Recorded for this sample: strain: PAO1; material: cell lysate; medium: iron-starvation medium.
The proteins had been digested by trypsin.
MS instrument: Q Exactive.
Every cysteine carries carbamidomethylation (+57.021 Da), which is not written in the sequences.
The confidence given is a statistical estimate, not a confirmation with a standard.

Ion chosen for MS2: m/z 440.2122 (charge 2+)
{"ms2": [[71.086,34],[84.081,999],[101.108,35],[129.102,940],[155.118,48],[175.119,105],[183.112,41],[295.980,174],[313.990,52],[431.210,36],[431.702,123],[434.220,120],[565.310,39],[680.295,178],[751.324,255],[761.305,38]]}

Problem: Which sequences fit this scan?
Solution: KAMDCVR
Conf.: firm
Other contenders: none

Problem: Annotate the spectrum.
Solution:
imm. K-NH3: 84.08
y6: 751.32
y5: 680.30
precursor-NH3²⁺: 431.70
y3: 434.22
y1: 175.12
b2-NH3: 183.11
precursor-H2O²⁺: 431.21
a1: 101.11

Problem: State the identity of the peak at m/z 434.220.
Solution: You are looking at y3 at m/z 434.220, which corresponds to the last 3 residues (CVR), charge 1+.

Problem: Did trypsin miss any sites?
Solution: The chain stayed uncut after K1, which makes 1.

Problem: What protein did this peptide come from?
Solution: GP-PDE domain-containing protein (PA4792, Q9HV16), residues 255 to 261.